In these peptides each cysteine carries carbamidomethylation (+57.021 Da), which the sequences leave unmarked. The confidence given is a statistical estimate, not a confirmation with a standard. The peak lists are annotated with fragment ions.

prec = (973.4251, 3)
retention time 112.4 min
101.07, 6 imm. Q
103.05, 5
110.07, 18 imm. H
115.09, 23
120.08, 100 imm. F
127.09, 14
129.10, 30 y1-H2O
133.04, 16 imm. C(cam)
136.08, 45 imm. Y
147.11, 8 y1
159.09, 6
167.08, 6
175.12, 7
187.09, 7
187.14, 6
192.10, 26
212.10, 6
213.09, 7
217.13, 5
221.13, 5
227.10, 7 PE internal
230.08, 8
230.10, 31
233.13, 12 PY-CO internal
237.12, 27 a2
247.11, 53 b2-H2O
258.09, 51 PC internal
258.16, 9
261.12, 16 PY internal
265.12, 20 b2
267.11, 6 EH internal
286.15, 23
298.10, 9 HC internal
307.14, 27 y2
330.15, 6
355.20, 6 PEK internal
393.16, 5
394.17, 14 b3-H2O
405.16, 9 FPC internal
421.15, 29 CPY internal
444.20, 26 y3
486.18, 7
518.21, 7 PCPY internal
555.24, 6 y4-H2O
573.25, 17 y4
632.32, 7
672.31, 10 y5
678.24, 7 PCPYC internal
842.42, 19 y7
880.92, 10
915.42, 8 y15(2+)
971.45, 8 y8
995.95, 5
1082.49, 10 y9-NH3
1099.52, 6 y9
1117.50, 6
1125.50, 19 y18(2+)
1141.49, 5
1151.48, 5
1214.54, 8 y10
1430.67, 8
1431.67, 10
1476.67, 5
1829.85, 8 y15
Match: YTFPCPYCPEKNFDQEGLVEHCK
How sure: 0.99
Modified residues: only the fixed ones
Monoisotopic mass: 2917.2510 Da
From protein: E3 ubiquitin-protein ligase RNF114 (RNF114, Q9Y508)
Species: Homo sapiens

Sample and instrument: Material from Homo sapiens was analysed. Proteolysis: trypsin. The fragments were produced by HCD.